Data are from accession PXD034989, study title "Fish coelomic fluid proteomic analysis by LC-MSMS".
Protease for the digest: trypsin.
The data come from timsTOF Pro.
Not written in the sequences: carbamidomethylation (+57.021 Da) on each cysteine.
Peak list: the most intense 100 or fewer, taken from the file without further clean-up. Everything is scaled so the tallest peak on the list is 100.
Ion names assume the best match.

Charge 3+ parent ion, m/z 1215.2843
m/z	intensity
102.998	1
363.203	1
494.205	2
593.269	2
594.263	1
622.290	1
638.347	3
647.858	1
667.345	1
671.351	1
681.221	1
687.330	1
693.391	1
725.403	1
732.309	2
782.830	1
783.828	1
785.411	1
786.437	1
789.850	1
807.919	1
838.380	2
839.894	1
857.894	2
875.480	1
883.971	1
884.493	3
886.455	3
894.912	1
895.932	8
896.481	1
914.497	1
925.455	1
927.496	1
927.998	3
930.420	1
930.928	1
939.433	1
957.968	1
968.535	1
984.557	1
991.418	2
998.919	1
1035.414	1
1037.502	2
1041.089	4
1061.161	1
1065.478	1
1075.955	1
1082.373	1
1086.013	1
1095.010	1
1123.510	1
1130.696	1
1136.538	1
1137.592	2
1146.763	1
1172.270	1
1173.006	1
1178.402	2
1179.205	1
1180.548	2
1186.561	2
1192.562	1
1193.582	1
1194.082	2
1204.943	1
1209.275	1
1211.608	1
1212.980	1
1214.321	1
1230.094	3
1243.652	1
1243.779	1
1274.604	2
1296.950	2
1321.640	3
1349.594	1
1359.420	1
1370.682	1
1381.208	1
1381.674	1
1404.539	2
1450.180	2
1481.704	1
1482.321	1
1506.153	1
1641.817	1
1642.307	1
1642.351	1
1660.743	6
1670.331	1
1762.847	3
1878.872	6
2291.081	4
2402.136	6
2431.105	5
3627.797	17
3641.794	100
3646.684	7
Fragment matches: 494.205 (b4+), 593.269 (b5+), 638.347 (y6+), 732.309 (b13++), 782.830 (b14++), 785.411 (y7+), 875.480 (y17-NH3++), 883.971 (y17++), 886.455 (y8+), 895.932 (b16++), 927.496 (y18++), 930.420 (b17-H2O++), 930.928 (b17-H2O++ M+1), 939.433 (b17++), 1037.502 (b19++), 1086.013 (b20-NH3++), 1136.538 (b21-NH3++), 1192.562 (b22-H2O++), 1209.275 (precursor-H2O+++), 1230.094 (b23++), 1321.640 (b25-NH3++), 1349.594 (b12+), 1370.682 (b26-H2O++), 1641.817 (b30++), 1642.307 (b30++ M+1), 1660.743 (b15-NH3+), 1670.331 (b31++), 2402.136 (b22+)
Match: MYQAVSSEQHSTNTLLSPVNTIGSLVTFYLGASK
Reliability: probable
PTMs: none; Formula: C161H255N41O53S; Mass error: +1.9 ppm; Explained intensity: 20%; Neutral mass: 3642.831 Da; Residues whose order the peaks leave open: M1-A4, S6-T12, P18-V19, N20-I22, S24-V26, Y29-L30, A32-K34